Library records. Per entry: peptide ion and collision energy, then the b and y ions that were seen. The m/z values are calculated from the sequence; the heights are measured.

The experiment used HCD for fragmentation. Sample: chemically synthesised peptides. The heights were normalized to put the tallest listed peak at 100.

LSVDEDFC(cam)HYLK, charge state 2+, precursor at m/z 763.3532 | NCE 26
picco 147.113: 37 <y1>
picco 201.123: 53 <b2>
picco 260.197: 21 <y2>
picco 415.219: 16 <b4>
picco 423.260: 22 <y3>
picco 434.213: 2 <y6 2+>
picco 491.726: 3 <y7 2+>
picco 544.261: 3 <b5>
picco 552.227: 3 <b9 2+>
picco 556.247: 12 <y8 2+>
picco 560.319: 22 <y4>
picco 613.761: 34 <y9 2+>
picco 659.288: 5 <b6>
picco 663.295: 75 <y10 2+>
picco 706.811: 85 <y11 2+>
picco 720.350: 22 <y5>
picco 867.418: 39 <y6>
picco 982.445: 44 <y7>
picco 1103.446: 9 <b9>
picco 1111.488: 45 <y8>
picco 1226.515: 100 <y9>
picco 1266.510: 16 <b10>
picco 1325.583: 34 <y10>
picco 1379.594: 12 <b11>
picco 1412.615: 16 <y11>

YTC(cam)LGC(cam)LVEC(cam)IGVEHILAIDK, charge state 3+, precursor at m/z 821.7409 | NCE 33
picco 147.113: 23 <y1>
picco 262.140: 61 <y2>
picco 265.118: 30 <b2>
picco 375.224: 28 <y3>
picco 405.248: 4 <y7 2+>
picco 425.149: 39 <b3>
picco 446.261: 40 <y4>
picco 538.233: 5 <b4>
picco 547.814: 11 <y10 2+>
picco 559.345: 34 <y5>
picco 604.356: 5 <y11 2+>
picco 672.429: 16 <y6>
picco 684.371: 15 <y12 2+>
picco 748.893: 24 <y13 2+>
picco 798.427: 14 <y14 2+>
picco 854.969: 14 <y15 2+>
picco 934.984: 6 <y16 2+>
picco 938.531: 38 <y8>
picco 963.495: 23 <y17 2+>
picco 1020.037: 6 <y18 2+>
picco 1094.620: 100 <y10>
picco 1150.576: 6 <y20 2+>
picco 1207.704: 29 <y11>
picco 1367.735: 37 <y12>
picco 1496.778: 43 <y13>
picco 1595.846: 17 <y14>

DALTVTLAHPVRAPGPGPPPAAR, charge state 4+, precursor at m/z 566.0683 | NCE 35
picco 175.119: 45 <y1>
picco 187.071: 43 <b2>
picco 246.156: 3 <y2>
picco 256.153: 2 <y5 2+>
picco 300.155: 11 <b3>
picco 304.679: 6 <y6 2+>
picco 381.716: 4 <y8 2+>
picco 401.203: 4 <b4>
picco 414.246: 6 <y4>
picco 447.258: 2 <y14 3+>
picco 458.754: 4 <y10 2+>
picco 492.944: 18 <y15 3+>
picco 500.271: 2 <b5>
picco 511.299: 9 <y5>
picco 516.623: 5 <y16 3+>
picco 554.318: 9 <y17 3+>
picco 584.325: 1 <b18 3+>
picco 588.001: 24 <y18 3+>
picco 608.352: 7 <y6>
picco 621.023: 19 <y19 3+>
picco 621.857: 4 <y13 2+>
picco 649.027: 4 <b20 3+>
picco 654.706: 39 <y20 3+>
picco 665.373: 4 <y7>
picco 670.383: 100 <y14 2+>
picco 692.401: 13 <y21 3+>
picco 738.913: 38 <y15 2+>
picco 762.426: 3 <y8>
picco 774.431: 25 <y16 2+>
picco 819.447: 2 <y9>
picco 830.973: 10 <y17 2+>
picco 881.497: 14 <y18 2+>
picco 916.500: 3 <y10>
picco 931.031: 3 <y19 2+>

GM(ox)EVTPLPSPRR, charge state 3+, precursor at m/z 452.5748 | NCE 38
picco 175.119: 100 <y1>
picco 205.064: 33 <b2>
picco 214.640: 5 <y3 2+>
picco 306.682: 71 <y5 2+>
picco 334.107: 13 <b3>
picco 363.224: 15 <y6 2+>
picco 411.751: 72 <y7 2+>
picco 428.273: 9 <y3>
picco 462.275: 48 <y8 2+>
picco 511.809: 18 <y9 2+>
picco 515.305: 7 <y4>
picco 576.330: 29 <y10 2+>
picco 612.358: 79 <y5>
picco 725.442: 8 <y6>
picco 822.494: 24 <y7>

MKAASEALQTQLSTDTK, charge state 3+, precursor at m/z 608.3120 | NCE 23
picco 248.160: 36 <y2>
picco 260.143: 11 <b2>
picco 345.168: 11 <b7 2+>
picco 363.187: 4 <y3>
picco 401.710: 18 <b8 2+>
picco 402.217: 11 <b4>
picco 447.232: 29 <y8 2+>
picco 464.235: 18 <y4>
picco 465.739: 39 <b9 2+>
picco 489.249: 4 <b5>
picco 511.262: 21 <y9 2+>
picco 516.263: 29 <b10 2+>
picco 551.267: 79 <y5>
picco 567.804: 7 <y10 2+>
picco 580.292: 32 <b11 2+>
picco 618.292: 18 <b6>
picco 636.834: 25 <b12 2+>
picco 664.351: 86 <y6>
picco 680.350: 4 <b13 2+>
picco 689.329: 57 <b7>
picco 711.360: 11 <y13 2+>
picco 788.388: 14 <b15 2+>
picco 792.410: 50 <y7>
picco 802.413: 54 <b8>
picco 838.912: 4 <b16 2+>
picco 893.457: 100 <y8>
picco 930.471: 32 <b9>
picco 1021.516: 32 <y9>
picco 1031.519: 7 <b10>

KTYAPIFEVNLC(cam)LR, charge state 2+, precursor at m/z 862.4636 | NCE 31
picco 175.119: 4 <y1>
picco 230.150: 8 <b2>
picco 393.213: 3 <b3>
picco 448.234: 3 <y3>
picco 464.250: 24 <b4>
picco 561.318: 3 <y4>
picco 630.842: 10 <y10 2+>
picco 666.361: 2 <y11 2+>
picco 674.387: 3 <b6>
picco 675.361: 7 <y5>
picco 774.429: 11 <y6>
picco 821.456: 2 <b7>
picco 903.472: 11 <y7>
picco 950.498: 1 <b8>
picco 1050.540: 21 <y8>
picco 1163.609: 8 <b10>
picco 1260.677: 100 <y10>
picco 1331.714: 16 <y11>
picco 1494.777: 14 <y12>
picco 1595.825: 9 <y13>

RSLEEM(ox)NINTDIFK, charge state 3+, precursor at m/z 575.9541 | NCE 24
picco 147.113: 6 <y1>
picco 294.181: 9 <y2>
picco 308.158: 1 <b5 2+>
picco 357.224: 10 <b3>
picco 381.676: 14 <b6 2+>
picco 407.265: 4 <y3>
picco 425.737: 1 <y7 2+>
picco 438.698: 16 <b7 2+>
picco 482.759: 1 <y8 2+>
picco 486.267: 17 <b4>
picco 495.240: 10 <b8 2+>
picco 522.292: 3 <y4>
picco 615.310: 23 <b5>
picco 623.340: 17 <y5>
picco 660.298: 2 <b11 2+>
picco 737.383: 100 <y6>
picco 762.345: 18 <b6>
picco 850.467: 11 <y7>
picco 876.388: 43 <b7>
picco 964.510: 14 <y8>
picco 989.472: 2 <b8>

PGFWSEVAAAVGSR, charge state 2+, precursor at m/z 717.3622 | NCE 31
picco 155.081: 38 <b2>
picco 175.119: 3 <y1>
picco 262.151: 2 <y2>
picco 302.150: 57 <b3>
picco 319.172: 15 <y3>
picco 418.241: 9 <y4>
picco 488.229: 17 <b4>
picco 489.278: 13 <y5>
picco 560.315: 26 <y6>
picco 566.791: 2 <y11 2+>
picco 575.261: 10 <b5>
picco 631.352: 55 <y7>
picco 640.325: 2 <y12 2+>
picco 704.304: 12 <b6>
picco 730.421: 43 <y8>
picco 803.372: 10 <b7>
picco 859.463: 37 <y9>
picco 874.409: 7 <b8>
picco 945.446: 3 <b9>
picco 946.495: 100 <y10>
picco 1016.484: 3 <b10>
picco 1115.552: 4 <b11>
picco 1132.575: 49 <y11>
picco 1279.643: 8 <y12>
picco 1336.664: 17 <y13>

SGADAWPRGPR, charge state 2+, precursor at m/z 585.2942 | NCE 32
picco 145.061: 6 <b2>
picco 175.119: 12 <y1>
picco 216.098: 6 <b3>
picco 272.172: 3 <y2>
picco 291.677: 6 <y5 2+>
picco 329.193: 9 <y3>
picco 331.125: 8 <b4>
picco 384.717: 5 <y6 2+>
picco 402.162: 10 <b5>
picco 420.235: 100 <y7 2+>
picco 477.749: 3 <y8 2+>
picco 485.294: 1 <y4>
picco 513.267: 3 <y9 2+>
picco 541.778: 3 <y10 2+>
picco 582.347: 11 <y5>
picco 588.241: 4 <b6>
picco 768.426: 2 <y6>
picco 839.464: 2 <y7>
picco 841.395: 5 <b8>
picco 954.490: 1 <y8>
picco 995.469: 3 <b10>